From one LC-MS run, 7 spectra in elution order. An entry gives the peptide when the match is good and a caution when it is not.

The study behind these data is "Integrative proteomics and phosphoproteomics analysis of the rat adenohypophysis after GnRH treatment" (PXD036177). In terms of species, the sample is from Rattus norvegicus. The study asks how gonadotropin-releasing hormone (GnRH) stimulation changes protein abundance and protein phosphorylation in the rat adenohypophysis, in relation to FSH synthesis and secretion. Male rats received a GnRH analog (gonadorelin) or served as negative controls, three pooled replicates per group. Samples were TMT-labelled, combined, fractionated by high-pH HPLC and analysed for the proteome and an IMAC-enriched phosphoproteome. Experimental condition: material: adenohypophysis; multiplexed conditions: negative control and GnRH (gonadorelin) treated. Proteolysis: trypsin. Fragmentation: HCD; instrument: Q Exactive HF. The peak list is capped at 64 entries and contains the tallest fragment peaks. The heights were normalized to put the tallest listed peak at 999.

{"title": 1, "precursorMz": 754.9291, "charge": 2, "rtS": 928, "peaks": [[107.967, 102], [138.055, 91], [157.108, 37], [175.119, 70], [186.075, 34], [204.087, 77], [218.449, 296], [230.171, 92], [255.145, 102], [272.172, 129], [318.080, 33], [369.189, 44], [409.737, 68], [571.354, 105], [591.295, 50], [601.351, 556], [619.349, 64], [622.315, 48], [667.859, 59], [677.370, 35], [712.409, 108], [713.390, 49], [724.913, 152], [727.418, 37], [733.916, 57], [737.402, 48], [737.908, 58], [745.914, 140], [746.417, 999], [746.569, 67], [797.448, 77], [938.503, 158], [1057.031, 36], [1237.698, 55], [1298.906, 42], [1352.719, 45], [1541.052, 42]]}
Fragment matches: y1 +R 175.119, y2 +P 272.172, y6 712.409, y8 +PE 938.503, b4 571.354, b6 +PE 797.448, b10 1237.698, b10^2 619.349, y1-H2O 157.108, y2-NH3 255.145, y3-NH3 369.189, precursor-NH3^2 746.417, tag ion 230.171
Interpretation: (tmt)-GGARPELVNNPR - 0.90
Elemental formula: C61[13C]4H110N21[15N]O19
Theoretical neutral mass: 1507.8422 Da
Precursor mass error: +0.9 ppm
Explained intensity: 48%
Bonds covered: 4 of 11
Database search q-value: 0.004

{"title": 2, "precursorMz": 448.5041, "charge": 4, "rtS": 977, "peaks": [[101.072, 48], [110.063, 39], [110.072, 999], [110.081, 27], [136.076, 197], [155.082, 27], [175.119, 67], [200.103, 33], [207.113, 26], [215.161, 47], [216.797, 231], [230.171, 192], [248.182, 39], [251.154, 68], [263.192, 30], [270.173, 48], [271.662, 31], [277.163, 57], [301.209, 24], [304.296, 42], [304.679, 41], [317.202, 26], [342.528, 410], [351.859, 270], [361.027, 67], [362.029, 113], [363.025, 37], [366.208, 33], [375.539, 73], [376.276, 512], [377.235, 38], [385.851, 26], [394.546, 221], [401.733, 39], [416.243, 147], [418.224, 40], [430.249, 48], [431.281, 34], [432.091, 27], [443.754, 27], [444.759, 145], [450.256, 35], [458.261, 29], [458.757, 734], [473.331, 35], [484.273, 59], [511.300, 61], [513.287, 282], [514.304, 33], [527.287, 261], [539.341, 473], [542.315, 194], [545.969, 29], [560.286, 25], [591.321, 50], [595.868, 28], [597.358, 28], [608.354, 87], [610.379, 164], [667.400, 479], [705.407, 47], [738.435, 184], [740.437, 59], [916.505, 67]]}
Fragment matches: y1 +K(tmt) 376.276, y2 +Y 539.341, y2^2 270.173, y3 +A 610.379, y4 +G 667.400, y5 +A 738.435, b2^2 +(tmt)-RD 251.154, b6^2 430.249, b7 +G 916.505, b7^2 458.757, b8^2 +H 527.287, b8^3 351.859, b9^3 +A 375.539, b10^2 +G 591.321, b10^3 394.546, b11^3 +A 418.224, b2-NH3 484.273, b3-NH3 597.358, internal-AGA 200.103, imm. H 110.072, imm. Y 136.076, tag ion 230.171
Interpretation: (tmt)-RDLTGSGHAGAYK(tmt) - 0.99
Elemental formula: C72[13C]8H129N21[15N]2O23
Theoretical neutral mass: 1789.9841 Da
Precursor mass error: +1.8 ppm
Explained intensity: 64%
Bonds covered: 8 of 12
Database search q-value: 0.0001
Another precursor seems to contribute: (tmt)-SPQPPPPAPAR (3+), giving y1 175.119, y5 511.300, b3 542.315, y6 608.354, y7 705.407

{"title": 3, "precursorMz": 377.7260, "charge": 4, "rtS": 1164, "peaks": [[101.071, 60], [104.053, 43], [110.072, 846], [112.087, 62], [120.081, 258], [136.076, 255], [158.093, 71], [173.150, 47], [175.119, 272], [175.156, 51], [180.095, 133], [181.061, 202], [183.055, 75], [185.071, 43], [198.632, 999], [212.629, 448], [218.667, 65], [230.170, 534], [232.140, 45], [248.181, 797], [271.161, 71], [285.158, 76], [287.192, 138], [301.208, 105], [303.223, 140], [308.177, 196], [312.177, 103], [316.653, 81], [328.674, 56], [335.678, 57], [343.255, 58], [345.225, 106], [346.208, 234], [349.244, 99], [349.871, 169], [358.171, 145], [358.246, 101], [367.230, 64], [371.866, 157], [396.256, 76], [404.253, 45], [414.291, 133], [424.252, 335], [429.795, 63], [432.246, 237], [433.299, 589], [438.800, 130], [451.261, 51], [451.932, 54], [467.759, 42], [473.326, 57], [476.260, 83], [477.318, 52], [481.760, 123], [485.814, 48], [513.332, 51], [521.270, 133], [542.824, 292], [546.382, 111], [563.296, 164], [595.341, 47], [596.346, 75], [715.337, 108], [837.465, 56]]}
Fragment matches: y1 +R 175.119, y9^2 542.824, b1 +(tmt)-H 367.230, b2 +G 424.252, b2^2 212.629, y1-NH3 158.093, b3-H2O 521.270, a2 396.256, imm. M 104.053, imm. H 110.072, imm. R-NH3 112.087, tag ion 230.170
Interpretation: (tmt)-HGDVVLVRPMR - 0.75

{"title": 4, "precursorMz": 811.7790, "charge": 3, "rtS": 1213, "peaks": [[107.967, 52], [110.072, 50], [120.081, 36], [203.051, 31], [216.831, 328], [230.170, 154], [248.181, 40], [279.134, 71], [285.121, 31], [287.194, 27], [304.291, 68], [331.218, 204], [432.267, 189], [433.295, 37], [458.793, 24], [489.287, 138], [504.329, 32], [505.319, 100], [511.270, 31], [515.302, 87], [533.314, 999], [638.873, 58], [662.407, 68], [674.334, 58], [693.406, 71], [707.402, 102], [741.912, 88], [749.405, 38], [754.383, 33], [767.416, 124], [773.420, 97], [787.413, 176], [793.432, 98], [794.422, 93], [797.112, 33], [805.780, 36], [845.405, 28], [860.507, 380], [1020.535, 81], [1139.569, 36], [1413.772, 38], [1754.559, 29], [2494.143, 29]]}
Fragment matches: y2 +GK(tmt) 433.295, y3 +A 504.329, y5 +GT 662.407, y7 +PT 860.507, y8 +C(cam) 1020.535, b1 +(tmt)-T 331.218, b4^2 +K(tmt)EV 458.793, b7^2 +VC(cam)T 638.873, b8 +H 1413.772, b8^2 707.402, b9^2 +C(cam) 787.413, y9-H2O 1139.569, precursor-H2O^3 805.780, imm. H 110.072, tag ion 230.170
Interpretation: (tmt)-TK(tmt)EVVC(cam)THC(cam)PTGTAGK(tmt) - 0.99
Elemental formula: C95[13C]12H180N25[15N]3O31S2
Theoretical neutral mass: 2432.3124 Da
Precursor mass error: +1.1 ppm
Explained intensity: 33%
Bonds covered: 8 of 15
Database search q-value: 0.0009

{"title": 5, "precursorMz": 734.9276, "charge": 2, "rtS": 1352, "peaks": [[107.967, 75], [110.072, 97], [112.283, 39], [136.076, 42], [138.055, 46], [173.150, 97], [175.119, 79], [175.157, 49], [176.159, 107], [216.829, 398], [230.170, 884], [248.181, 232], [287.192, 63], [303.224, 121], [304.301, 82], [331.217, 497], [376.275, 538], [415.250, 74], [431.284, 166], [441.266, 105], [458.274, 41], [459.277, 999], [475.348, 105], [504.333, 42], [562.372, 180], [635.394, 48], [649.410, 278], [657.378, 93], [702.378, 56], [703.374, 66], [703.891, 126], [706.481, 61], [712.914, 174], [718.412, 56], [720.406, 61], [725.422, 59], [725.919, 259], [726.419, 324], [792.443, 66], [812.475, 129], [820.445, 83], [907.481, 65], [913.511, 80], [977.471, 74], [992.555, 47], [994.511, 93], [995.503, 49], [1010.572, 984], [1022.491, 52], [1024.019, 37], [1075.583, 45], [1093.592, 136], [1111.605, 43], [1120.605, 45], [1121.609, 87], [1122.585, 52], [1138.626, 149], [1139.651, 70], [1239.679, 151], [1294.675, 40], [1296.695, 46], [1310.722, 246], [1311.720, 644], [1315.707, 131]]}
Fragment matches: y1 +K(tmt) 376.275, y2 +V 475.348, y3 +S 562.372, y4 +S 649.410, y5 +Y 812.475, y6 +T 913.511, y7 +P 1010.572, y8 +Q 1138.626, b1 +(tmt)-T 331.217, b2 +Q 459.277, b4 +PT 657.378, b5 +Y 820.445, b6 +S 907.481, b7 +S 994.511, b8 +V 1093.592, y7-H2O 992.555, y8-H2O 1120.605, y8-NH3 1121.609, b2-H2O 441.266, b7-NH3 977.471, b8-H2O 1075.583, a1 303.224, a2 431.284, a5 792.443, precursor-H2O^2 725.919, precursor-NH3^2 726.419, imm. Y 136.076, tag ion 230.170
Interpretation: (tmt)-TQPTYSSVK(tmt) - 0.99
Elemental formula: C60[13C]8H111N13[15N]2O20
Theoretical neutral mass: 1467.8339 Da
Precursor mass error: +4.6 ppm
Explained intensity: 64%
Bonds covered: 8 of 8
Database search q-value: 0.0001

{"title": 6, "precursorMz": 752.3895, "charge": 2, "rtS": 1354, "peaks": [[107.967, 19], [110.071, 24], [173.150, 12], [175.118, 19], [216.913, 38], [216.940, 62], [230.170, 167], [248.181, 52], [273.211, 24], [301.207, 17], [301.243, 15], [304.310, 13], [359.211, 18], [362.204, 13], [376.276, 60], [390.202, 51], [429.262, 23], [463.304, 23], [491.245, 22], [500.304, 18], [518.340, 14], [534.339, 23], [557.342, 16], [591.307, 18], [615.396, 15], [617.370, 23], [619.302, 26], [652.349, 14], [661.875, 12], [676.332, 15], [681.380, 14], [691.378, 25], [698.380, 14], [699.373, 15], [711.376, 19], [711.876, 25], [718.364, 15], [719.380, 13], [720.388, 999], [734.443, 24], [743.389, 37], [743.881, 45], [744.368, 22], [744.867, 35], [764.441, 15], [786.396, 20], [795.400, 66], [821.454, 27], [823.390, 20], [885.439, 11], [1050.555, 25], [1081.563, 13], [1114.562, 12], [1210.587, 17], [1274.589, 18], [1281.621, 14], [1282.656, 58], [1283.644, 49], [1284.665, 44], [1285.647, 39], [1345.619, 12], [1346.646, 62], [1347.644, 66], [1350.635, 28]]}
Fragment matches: y1 +K(tmt) 376.276, y2 +S 463.304, y3 +A 534.339, y4 +M(ox) 681.380, y8 1114.562, b1 +(tmt)-C(cam) 390.202, b2 +T 491.245, b3 +Q 619.302, b4 +G 676.332, b5 +F 823.390, y5-CH4SO 764.441, a1 362.204, a3 591.307, a5 795.400, precursor-CH4SO^2 720.388, precursor-H2O^2 743.389, precursor-NH3^2 743.881, tag ion 230.170
Interpretation: (tmt)-C(cam)TQGFM(ox)ASK(tmt) - 0.90
Elemental formula: C58[13C]8H108N14[15N]2O19S2
Theoretical neutral mass: 1502.7627 Da
Precursor mass error: +1.2 ppm
Explained intensity: 58%
Bonds covered: 8 of 8
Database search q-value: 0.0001

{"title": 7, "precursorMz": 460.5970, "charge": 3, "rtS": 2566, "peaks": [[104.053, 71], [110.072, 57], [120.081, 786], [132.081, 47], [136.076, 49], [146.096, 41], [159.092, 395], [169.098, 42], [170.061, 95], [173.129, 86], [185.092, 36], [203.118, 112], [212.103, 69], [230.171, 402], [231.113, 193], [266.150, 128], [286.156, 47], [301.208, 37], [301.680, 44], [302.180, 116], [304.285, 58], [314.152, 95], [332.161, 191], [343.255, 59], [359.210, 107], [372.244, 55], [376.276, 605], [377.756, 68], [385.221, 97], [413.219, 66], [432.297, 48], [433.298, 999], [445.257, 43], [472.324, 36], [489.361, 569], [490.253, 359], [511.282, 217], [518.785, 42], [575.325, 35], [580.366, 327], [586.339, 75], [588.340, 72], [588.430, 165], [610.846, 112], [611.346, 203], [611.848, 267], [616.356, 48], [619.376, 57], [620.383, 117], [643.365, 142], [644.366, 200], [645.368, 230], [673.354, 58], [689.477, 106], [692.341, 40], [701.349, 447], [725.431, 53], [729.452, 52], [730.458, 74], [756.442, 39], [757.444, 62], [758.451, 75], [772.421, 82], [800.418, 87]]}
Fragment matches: y1 +K(tmt) 376.276, y2 +G 433.298, y3 +F 580.366, b1 +(tmt)-E 359.210, b2 +M 490.253, b4 +PN 701.349, b5 +V 800.418, a4 673.354, a5 772.421, internal-PN 212.103, imm. M 104.053, imm. F 120.081, tag ion 230.171
Interpretation: (tmt)-EMPNVFGK(tmt) - 0.99
Elemental formula: C57[13C]8H104N12[15N]2O16S
Theoretical neutral mass: 1378.7685 Da
Precursor mass error: +0.5 ppm
Explained intensity: 45%
Bonds covered: 6 of 7
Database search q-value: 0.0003